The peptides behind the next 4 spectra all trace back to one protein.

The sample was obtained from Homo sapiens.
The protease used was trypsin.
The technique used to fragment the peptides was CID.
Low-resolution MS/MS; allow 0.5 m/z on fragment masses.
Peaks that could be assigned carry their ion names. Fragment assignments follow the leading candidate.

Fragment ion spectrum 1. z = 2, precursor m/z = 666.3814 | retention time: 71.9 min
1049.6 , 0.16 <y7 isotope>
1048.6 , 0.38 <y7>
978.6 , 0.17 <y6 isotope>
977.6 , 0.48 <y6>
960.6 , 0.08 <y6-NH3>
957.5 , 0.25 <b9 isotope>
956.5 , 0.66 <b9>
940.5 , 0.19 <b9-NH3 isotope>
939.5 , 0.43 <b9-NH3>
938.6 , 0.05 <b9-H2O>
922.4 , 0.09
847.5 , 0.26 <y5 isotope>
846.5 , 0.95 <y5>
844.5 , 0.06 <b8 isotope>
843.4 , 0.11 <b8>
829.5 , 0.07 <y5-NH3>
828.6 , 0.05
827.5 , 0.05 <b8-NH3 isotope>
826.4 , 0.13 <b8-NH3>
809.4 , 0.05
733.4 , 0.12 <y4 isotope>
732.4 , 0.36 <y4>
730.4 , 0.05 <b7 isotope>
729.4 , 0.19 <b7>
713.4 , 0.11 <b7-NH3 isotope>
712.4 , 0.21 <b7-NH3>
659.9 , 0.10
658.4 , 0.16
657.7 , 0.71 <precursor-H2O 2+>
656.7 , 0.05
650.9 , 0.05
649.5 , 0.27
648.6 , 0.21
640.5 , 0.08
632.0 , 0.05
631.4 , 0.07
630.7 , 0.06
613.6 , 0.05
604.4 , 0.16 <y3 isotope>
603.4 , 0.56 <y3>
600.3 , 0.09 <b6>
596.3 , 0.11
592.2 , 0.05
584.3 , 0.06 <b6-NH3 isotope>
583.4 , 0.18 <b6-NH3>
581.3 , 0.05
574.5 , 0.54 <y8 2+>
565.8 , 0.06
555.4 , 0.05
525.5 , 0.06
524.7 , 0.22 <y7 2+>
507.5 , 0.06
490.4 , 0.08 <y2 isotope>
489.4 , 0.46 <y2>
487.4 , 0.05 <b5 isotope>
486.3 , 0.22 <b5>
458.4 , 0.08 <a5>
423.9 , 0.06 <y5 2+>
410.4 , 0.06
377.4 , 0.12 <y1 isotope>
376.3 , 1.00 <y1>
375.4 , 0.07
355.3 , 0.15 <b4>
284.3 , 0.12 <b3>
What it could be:
#1 ALVAMNENLK(tmt) | confident

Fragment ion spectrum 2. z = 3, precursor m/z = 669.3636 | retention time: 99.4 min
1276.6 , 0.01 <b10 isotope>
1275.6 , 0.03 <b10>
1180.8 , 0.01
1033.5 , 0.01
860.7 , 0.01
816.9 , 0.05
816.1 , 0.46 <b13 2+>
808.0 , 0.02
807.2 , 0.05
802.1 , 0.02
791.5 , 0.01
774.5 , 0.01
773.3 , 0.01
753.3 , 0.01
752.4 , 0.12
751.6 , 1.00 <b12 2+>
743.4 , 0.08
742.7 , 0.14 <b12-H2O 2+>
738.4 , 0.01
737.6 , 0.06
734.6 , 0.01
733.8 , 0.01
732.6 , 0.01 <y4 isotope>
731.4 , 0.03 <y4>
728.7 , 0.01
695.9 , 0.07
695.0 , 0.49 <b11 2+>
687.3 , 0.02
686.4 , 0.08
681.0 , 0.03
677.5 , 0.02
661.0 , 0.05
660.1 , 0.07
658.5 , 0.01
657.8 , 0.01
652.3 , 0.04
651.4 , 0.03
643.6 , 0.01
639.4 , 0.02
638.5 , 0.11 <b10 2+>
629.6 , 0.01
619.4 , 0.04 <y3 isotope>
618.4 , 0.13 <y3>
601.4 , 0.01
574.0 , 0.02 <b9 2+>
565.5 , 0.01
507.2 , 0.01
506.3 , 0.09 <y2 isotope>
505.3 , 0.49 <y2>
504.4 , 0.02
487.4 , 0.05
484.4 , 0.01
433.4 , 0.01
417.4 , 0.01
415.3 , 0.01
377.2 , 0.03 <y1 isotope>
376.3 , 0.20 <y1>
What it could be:
#1 RDQLNDQYLELLEK(tmt) | confident

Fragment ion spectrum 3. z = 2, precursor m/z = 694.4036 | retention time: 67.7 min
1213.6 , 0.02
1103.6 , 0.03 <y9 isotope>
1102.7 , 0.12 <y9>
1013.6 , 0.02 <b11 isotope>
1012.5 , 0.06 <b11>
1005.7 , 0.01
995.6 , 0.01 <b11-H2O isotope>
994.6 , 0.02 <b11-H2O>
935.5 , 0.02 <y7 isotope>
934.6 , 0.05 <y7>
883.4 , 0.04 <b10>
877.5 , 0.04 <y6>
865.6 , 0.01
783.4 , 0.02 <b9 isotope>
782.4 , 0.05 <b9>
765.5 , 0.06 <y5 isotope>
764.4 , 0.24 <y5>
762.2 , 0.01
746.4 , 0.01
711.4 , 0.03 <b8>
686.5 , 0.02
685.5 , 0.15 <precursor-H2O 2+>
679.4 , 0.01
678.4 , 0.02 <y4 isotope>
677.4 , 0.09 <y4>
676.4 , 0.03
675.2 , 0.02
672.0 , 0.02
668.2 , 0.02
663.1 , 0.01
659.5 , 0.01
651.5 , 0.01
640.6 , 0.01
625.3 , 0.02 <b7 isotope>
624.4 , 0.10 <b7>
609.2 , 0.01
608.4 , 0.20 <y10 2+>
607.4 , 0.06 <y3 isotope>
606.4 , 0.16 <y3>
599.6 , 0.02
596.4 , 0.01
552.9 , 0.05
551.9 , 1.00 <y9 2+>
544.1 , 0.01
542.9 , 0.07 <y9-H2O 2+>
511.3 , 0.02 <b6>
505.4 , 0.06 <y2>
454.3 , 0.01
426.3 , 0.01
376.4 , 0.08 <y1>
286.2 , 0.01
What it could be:
#1 TALPAGLSATEK(tmt) | confident

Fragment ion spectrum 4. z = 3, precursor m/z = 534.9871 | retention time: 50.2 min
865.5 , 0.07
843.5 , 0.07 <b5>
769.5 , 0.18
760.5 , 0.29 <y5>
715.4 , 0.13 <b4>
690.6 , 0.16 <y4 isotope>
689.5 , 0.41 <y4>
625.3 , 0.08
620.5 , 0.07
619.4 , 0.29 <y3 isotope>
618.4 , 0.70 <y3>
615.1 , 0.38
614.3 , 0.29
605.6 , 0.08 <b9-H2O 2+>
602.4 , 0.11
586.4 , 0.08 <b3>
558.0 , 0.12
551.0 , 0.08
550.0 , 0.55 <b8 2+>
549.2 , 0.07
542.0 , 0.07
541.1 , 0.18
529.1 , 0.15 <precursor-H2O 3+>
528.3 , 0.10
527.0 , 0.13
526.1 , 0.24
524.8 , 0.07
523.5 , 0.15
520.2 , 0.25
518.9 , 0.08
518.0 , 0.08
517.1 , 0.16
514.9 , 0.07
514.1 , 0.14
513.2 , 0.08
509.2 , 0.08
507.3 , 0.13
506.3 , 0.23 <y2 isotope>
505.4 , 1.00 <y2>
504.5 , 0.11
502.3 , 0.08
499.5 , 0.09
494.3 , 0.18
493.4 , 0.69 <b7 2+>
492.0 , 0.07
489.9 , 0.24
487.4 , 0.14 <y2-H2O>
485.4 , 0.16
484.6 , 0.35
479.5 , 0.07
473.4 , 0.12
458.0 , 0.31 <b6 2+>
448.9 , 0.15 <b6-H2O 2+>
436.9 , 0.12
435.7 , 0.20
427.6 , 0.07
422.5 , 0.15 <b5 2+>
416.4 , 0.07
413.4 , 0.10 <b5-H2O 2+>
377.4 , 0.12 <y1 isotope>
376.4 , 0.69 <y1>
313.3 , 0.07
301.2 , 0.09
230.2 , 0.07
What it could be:
#1 LDK(tmt)EQAALEK(tmt) | confident

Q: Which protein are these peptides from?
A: Coiled-coil domain-containing protein 93 (CCDC93, Q567U6).

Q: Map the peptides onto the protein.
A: TALPAGLSATEK (225-236), LDKEQAALEK (364-373), ALVAMNENLK (388-397), RDQLNDQYLELLEK (588-601).

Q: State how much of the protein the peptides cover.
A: They account for 46 of the protein's 631 residues (7%).